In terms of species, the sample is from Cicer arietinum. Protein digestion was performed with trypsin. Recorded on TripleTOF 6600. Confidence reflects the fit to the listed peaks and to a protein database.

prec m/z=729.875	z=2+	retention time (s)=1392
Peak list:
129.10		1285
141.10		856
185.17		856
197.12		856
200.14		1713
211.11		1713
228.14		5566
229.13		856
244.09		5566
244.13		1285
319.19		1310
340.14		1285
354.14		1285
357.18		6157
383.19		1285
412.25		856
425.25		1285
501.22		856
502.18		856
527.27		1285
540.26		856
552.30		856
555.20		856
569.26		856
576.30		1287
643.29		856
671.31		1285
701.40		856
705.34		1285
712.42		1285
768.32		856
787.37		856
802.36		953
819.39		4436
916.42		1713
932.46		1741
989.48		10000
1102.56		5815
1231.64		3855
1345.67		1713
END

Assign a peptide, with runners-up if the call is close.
{"INELGLNEQEATK": "very high"}

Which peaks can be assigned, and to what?
mz,ion
200.14,a2
211.11,b2-NH3
228.14,b2
244.09,int(NE)
319.19,y3
357.18,b3
527.27,b5
576.30,y5
705.34,y6
802.36,y7-NH3
819.39,y7
932.46,y8
989.48,y9
1102.56,y10
1231.64,y11
1345.67,y12